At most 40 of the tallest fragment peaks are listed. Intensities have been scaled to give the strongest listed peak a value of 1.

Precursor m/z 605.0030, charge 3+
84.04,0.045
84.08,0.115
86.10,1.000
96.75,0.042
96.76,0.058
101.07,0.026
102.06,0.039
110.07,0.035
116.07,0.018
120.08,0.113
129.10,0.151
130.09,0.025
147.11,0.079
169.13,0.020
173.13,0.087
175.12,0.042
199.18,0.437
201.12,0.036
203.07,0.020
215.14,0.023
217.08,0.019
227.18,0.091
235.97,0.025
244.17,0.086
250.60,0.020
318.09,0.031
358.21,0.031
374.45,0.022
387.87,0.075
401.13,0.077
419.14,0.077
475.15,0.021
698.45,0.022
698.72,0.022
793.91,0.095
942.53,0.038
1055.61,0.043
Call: LLSDDTIIEDVKINPK
Confidence: probable
Elemental formula: C80H137N19O28
Error: -0.5 ppm
Cleavages seen: 6 of 15
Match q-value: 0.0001
Protein match: UV excision repair protein RAD23 (TRIADDRAFT_58050, B3S2J7)
Protein positions: 56-71
Measured neutral mass: 1811.987 Da
Residues whose order the peaks leave open: S3-I7, E9-I13
Peak assignments: imm E-H2O (84.04), imm K-NH3 (84.08), imm L/I (86.10), imm E (102.06), y1-H2O (129.10), y1-NH3 (130.09), y1 (147.11), internal LS-CO (173.13), a2 (199.18), internal LS (201.12), internal SD (203.07), internal TI (215.14), internal DT (217.08), b2 (227.18), y2 (244.17), internal SDD (318.09), y3 (358.21), internal SDDT (419.14), y14++ (793.91), y8 (942.53), y9 (1055.61)

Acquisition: The origin of the sample is Trichoplax sp. H2. Conditions of this sample: material: whole animals. Enzyme used for proteolysis: trypsin. Mass spectrometer: Q Exactive. Fragmentation method: HCD.